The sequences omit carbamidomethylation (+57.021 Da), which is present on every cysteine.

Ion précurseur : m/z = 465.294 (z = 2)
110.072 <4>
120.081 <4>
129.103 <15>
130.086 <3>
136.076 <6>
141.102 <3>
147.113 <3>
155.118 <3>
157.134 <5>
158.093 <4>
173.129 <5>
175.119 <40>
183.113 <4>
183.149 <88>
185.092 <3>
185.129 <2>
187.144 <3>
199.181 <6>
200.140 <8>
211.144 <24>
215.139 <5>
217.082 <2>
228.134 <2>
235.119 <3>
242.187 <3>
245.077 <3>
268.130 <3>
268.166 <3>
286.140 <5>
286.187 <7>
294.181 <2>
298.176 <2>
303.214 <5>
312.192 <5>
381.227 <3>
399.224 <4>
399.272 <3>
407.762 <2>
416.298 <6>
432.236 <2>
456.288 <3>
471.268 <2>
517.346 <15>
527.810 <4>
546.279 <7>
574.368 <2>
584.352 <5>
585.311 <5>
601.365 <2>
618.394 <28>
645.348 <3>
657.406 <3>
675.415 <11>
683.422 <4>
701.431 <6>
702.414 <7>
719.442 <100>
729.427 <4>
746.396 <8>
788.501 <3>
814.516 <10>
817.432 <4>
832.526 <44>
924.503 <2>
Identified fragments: y1 +R at 175.12; y2 +K at 303.21; y3 +L at 416.30; y4 +T at 517.35; y5 +T at 618.39; y6 +T at 719.44; y7 +L at 832.53; b2 +PL at 211.14; b3 +T at 312.19; y1-NH3 at 158.09; y2-NH3 at 286.19; y3-NH3 at 399.27; y5-NH3 at 601.37; y6-H2O at 701.43; y6-NH3 at 702.41; y7-H2O at 814.52; y7-H2O(2+) at 407.76; b3-H2O at 294.18; a2 at 183.15; p-H2O(2+) at 456.29; int(LT-CO) at 187.14; int(LT) at 215.14; int(LK) at 242.19
Interpretation: PLTTTLKR, 99%
Monoisotopic mass: 928.5706 Da; Backbone bonds with an ion: 7 of 7; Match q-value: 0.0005; Order not fixed by the main ion series: none

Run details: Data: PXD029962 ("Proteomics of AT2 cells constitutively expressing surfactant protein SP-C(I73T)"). In terms of species, the sample is from Mus musculus. The enzyme used for digestion was trypsin. Fragmentation was carried out by HCD, with Q Exactive HF as the instrument.